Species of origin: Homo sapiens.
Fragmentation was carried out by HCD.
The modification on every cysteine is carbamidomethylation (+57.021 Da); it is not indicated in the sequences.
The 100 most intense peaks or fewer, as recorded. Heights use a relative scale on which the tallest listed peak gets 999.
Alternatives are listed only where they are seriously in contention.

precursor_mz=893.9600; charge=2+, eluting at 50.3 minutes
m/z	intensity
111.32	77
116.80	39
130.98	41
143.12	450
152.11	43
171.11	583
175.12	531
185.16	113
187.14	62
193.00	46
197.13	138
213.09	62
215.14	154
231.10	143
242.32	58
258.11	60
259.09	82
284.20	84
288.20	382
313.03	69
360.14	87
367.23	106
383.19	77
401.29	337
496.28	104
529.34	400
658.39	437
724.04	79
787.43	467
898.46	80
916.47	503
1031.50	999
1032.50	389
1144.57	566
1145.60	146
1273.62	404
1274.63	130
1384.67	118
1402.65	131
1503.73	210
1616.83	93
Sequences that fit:
1) AVLTEELDEEEQLLR 99%
PTMs: none | Precursor error: +3.3 ppm | Matched intensity: 87% | Backbone bonds with an ion: 12 of 14 | Residues the ladder does not order: A1-V2, T4-E5
Interpreted peaks:
175.12 → y1+
288.20 → y2+
401.29 → y3+
529.34 → y4+
658.39 → y5+
787.43 → y6+
916.47 → y7+
1031.50 → y8+
1144.57 → y9+
1273.62 → y10+
171.11 → b2+
284.20 → b3+
898.46 → y7-H2O+
1384.67 → y11-H2O+
367.23 → b4-H2O+
496.28 → b5-H2O+
143.12 → a2+
187.14 → LT-CO internal
197.13 → LT-H2O internal
213.09 → TE-H2O internal
215.14 → LT internal
231.10 → TE internal
258.11 → EQ internal
259.09 → EE internal
360.14 → TEE internal
1032.50 → y8+ isotope
1274.63 → y10+ isotope